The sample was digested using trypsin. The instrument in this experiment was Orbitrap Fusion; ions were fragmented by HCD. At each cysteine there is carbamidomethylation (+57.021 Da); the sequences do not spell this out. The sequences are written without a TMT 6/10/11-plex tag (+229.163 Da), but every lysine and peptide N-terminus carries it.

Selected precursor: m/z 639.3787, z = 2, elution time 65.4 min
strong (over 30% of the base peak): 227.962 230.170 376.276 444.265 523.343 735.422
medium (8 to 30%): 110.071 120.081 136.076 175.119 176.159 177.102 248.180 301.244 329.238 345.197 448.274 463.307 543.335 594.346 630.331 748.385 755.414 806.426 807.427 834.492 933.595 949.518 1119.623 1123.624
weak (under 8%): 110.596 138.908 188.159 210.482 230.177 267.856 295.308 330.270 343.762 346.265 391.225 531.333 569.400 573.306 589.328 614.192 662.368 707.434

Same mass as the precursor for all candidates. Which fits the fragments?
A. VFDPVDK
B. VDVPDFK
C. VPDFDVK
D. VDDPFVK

B: VDVPDFK. Match counts for b and y ions: 3 for A, 9 for B, 3 for C and 5 for D.

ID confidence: firm
Labelled peaks: 376.276 -> y1, 523.343 -> y2, 735.422 -> y4, 834.492 -> y5, 949.518 -> y6, 329.238 -> b1, 444.265 -> b2, 543.335 -> b3, 755.414 -> b5, 301.244 -> a1, 120.081 -> immonium F, 230.170 -> whole tag